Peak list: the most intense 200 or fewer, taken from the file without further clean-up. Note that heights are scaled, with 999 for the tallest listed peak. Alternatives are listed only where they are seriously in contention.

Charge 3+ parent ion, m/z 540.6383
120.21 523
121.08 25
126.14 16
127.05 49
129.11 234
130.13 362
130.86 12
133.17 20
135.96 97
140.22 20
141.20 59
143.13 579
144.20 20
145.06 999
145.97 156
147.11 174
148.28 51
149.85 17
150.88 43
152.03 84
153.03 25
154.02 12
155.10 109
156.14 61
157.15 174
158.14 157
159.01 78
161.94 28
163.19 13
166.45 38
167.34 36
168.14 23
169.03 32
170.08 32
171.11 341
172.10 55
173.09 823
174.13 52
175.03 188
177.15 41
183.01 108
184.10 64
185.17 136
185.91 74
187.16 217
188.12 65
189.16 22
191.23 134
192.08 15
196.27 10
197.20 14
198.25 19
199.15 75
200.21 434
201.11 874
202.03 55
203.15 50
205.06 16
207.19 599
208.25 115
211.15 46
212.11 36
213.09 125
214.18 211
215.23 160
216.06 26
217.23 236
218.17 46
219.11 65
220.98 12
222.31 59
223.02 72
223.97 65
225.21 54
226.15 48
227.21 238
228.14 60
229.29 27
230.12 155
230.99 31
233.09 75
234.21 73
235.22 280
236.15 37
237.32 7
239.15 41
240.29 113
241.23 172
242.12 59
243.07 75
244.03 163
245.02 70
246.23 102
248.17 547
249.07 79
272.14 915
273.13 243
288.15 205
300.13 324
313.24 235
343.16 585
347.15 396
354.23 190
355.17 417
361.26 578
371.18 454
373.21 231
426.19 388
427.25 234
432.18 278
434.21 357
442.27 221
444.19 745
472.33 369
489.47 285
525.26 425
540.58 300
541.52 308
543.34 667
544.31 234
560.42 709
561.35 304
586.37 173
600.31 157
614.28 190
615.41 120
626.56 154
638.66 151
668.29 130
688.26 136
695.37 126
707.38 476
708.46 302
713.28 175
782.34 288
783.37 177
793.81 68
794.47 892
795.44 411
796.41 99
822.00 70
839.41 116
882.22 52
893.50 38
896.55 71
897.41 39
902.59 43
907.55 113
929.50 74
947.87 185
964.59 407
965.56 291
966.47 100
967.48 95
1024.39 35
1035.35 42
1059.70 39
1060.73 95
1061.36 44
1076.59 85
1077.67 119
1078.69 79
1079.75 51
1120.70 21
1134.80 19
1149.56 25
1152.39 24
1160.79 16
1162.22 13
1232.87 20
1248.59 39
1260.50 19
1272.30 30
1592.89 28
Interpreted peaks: 147.11 = y1 +K, 248.17 = y2 +T, 361.26 = y3 +I, 560.42 = y5 +AQ, 707.38 = y6 +F, 354.23 = y6(2+), 794.47 = y7 +S, 907.55 = y8 +L, 964.59 = y9 +G, 1077.67 = y10 +I, 173.09 = b2 +TA, 244.03 = b3 +A, 373.21 = b4 +E, 444.19 = b5 +A, 543.34 = b6 +V, 713.28 = b8 +IG, 129.11 = y1-H2O, 130.13 = y1-NH3, 230.12 = y2-H2O, 472.33 = y4-NH3, 155.10 = b2-H2O, 355.17 = b4-H2O, 426.19 = b5-H2O, 525.26 = b6-H2O, 695.37 = b8-H2O, 145.06 = a2, 120.21 = imm(F), 544.31 = b6 M+1, 561.35 = y5 M+1, 795.44 = y7 M+1, 965.56 = y9 M+1, 1078.69 = y10 M+1
Candidate: TAAEAVIGLSFAQITK (high)
Mods: none
Monoisotopic mass: 1618.8930 Da
Explained intensity: 41%
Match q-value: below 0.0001
Precursor neutral mass: 1618.893 Da
Order not shown by the fragments: T1-A2, A12-Q13

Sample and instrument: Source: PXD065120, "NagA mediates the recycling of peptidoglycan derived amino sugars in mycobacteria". Source organism: Mycolicibacterium smegmatis. The digesting enzyme was trypsin. The experiment used Orbitrap Fusion as its mass spectrometer. Fragment tolerance: 0.5 m/z.